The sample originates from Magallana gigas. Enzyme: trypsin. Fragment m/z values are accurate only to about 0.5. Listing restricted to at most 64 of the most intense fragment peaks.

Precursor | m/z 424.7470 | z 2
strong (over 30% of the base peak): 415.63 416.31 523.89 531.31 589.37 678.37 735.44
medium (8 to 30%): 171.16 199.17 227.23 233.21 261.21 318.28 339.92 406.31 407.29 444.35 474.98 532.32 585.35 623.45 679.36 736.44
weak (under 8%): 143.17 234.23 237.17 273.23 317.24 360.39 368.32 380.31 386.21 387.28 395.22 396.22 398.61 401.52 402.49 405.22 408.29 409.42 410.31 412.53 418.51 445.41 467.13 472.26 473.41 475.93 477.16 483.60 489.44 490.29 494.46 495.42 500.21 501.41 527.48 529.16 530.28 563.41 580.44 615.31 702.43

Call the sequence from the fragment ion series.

With m/z 424.7470 and charge 2+, the precursor has a neutral mass of 847.479 Da.

y series, reading in from the C-terminus, initial value water plus a proton (19.018):
y ion 444.35: +425.33 = an unread stretch
y ion 531.31: +86.96 = S
y ion 678.37: +147.06 = F
y ion 735.44: +57.07 = G
Last y ion to whole peptide (MH+): 113.05 = L/I

Here is the b series, read from the N-terminus and starting from a proton (1.007):
b2 171.16: +170.15 = a gap that could be A + V, or G + L/I
b3 318.28: +147.12 = F
b4 405.22: +86.94 = S
b6 615.31: +210.09 = a gap that could be L/I + P
b7 702.43: +87.12 = S
MH+ - H2O - last b ion: 128.05 = K/Q

Reading, N- to C-terminus: LGFS<210.09>S(K/Q) (unresolved stretches are given as masses). L stands for leucine or isoleucine, which have the same mass.

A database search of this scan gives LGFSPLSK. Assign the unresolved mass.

210.09: PL, 210.137 by calculation
The whole peptide comes to 847.480 Da, against 847.479 measured.

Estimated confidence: 0.99
Fragment assignments:
ion	m/z
y6	678.37
y7	735.44
prec-H2O^2	415.63
y5	531.31
y6 13C	679.36
b2	171.16
y7 13C	736.44
y6^2	339.92
y4	444.35
y5 13C	532.32
b3	318.28
b4	405.22
b7	702.43
a2	143.17
y4 13C	445.41
b6	615.31
b4-H2O	387.28